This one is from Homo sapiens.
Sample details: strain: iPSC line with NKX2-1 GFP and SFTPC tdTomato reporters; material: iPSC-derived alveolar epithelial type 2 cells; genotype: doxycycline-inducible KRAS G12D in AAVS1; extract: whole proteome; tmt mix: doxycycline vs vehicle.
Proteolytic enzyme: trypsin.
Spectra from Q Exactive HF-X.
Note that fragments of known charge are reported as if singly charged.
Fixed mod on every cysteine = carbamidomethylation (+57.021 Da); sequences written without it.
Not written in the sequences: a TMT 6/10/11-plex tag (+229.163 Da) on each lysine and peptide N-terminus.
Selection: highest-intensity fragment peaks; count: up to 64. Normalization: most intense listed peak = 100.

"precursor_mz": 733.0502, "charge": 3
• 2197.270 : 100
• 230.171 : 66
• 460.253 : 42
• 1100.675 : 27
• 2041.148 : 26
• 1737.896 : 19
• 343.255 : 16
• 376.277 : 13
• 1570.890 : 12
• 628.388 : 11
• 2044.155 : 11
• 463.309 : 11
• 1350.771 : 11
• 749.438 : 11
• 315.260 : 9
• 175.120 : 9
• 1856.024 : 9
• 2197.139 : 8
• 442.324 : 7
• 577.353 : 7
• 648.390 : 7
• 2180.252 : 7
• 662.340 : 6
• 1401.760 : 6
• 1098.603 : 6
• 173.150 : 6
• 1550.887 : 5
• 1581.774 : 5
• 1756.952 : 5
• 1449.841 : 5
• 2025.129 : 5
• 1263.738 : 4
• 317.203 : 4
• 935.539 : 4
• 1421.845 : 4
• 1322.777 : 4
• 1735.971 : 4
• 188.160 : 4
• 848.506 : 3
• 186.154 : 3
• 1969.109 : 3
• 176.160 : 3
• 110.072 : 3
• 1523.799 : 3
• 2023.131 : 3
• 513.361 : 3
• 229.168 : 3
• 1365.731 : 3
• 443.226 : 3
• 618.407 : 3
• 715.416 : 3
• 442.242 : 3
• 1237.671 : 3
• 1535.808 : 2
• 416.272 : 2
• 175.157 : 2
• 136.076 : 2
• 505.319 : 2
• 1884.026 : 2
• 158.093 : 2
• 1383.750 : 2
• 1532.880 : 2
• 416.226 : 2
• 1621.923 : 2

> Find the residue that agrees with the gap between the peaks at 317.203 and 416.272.
The gap is 99.069, which matches valine (V), residue mass 99.068.

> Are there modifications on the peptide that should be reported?
No modifications to list.

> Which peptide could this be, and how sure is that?
SVMDSMKQTGVDPTSR
Chance of being right: 99%

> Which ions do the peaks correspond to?
158.093 = y1-NH3, 175.120 = y1, 230.171 = tag ion, 317.203 = b1, 416.272 = b2, 442.242 = y4-H2O, 443.226 = y4-NH3, 460.253 = y4, 662.340 = b4, 1237.671 = b7, 1365.731 = b8, 1523.799 = b10, 1535.808 = y12, 1737.896 = b12, 2197.139 = parent

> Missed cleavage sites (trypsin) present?
1 skipped, after K7.

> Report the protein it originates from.
Zinc finger protein 608 (ZNF608, Q9ULD9), residues 1217 to 1232.